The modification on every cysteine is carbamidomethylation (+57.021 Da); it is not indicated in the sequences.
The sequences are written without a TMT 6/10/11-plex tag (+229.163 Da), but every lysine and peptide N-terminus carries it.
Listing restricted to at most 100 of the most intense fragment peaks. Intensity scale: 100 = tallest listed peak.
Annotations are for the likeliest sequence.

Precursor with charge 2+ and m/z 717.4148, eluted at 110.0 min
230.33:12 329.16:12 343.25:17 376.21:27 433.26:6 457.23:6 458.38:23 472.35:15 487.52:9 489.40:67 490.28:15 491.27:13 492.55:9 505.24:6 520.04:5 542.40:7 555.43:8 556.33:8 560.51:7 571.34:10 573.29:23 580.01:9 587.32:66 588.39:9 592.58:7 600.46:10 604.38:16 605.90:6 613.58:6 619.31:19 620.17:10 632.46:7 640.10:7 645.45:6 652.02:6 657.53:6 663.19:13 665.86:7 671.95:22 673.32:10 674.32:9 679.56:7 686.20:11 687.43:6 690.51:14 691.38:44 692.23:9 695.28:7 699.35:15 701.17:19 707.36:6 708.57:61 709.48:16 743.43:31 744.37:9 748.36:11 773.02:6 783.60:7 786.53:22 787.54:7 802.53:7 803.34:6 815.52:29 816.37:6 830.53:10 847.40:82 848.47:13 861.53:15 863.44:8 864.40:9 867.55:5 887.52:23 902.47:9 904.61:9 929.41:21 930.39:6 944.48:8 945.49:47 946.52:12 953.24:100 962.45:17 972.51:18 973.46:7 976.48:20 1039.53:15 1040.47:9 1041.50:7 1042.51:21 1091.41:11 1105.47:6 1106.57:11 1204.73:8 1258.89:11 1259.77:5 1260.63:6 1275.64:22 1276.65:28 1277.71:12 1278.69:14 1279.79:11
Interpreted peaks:
* 329.16 = b1
* 376.21 = y1
* 458.38 = b2
* 472.35 = y2-NH3
* 489.40 = y2
* 490.28 = y2 M+1
* 571.34 = b3
* 587.32 = y3-NH3
* 588.39 = y3-NH3 M+1
* 604.38 = y3
* 691.38 = y4
* 692.23 = y4 M+1
* 708.57 = precursor-H2O^2
* 743.43 = b5
* 744.37 = b5 M+1
* 802.53 = a6
* 830.53 = b6
* 863.44 = y6
* 945.49 = b7
* 946.52 = b7 M+1
* 976.48 = y7
* 1105.47 = y8
Top hit: VELGDSDLK
Assignment confidence: 0.99
Lower-ranked matches: nothing close
PTMs: only the fixed ones
Theoretical neutral mass: 1432.8179 Da
Precursor mass error: -2.0 ppm
Explained intensity: 34%
Bond coverage: 7 of 8
Neutral mass: 1432.815 Da
Order not fixed by the main ion series: G4-D5

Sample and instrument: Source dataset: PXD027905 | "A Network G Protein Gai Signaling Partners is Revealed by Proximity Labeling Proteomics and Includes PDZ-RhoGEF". organism=Homo sapiens. The protease here was trypsin. Instrument used: Orbitrap Fusion. Fragmentation used: CID. Low-resolution MS/MS; allow 0.5 m/z on fragment masses.